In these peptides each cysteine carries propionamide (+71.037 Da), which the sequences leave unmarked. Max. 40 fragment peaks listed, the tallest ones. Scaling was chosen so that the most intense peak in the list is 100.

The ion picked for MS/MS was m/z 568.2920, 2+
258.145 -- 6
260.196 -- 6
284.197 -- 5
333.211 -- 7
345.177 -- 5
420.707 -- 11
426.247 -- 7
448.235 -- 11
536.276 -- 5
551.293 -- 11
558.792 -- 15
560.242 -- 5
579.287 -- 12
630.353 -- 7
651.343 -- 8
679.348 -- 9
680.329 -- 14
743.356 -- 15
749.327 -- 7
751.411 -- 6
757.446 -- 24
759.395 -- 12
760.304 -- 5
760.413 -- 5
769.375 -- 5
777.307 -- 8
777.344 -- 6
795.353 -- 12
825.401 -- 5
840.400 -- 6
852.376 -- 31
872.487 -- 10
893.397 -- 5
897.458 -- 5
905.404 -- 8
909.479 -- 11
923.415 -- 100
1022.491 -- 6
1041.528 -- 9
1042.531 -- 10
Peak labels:
- 923.42: y9
- 852.38: y8
- 680.33: y6
- 795.35: y7
- 579.29: y5
- 448.24: y4
- 905.40: y9-H2O
- 333.21: y3
- 777.34: y7-H2O
- 1022.49: y10
- 284.20: b3
Shortlist:
1. LVAGDTMDSVK [near certain]
Chemical formula: C47H82N12O18S
Precursor error: +9.1 ppm
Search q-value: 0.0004
Protein match: AP-2 complex subunit alpha-2 (AP2A2, O94973)
Species: Homo sapiens
Specificity: one end was not made by the enzyme
Order not shown by the fragments: S9-K11

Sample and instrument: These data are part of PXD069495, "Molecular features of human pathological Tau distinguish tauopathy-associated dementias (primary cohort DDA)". Organism(s): Homo sapiens. Digestion protease: trypsin. Measurements were performed with timsTOF Pro as the instrument.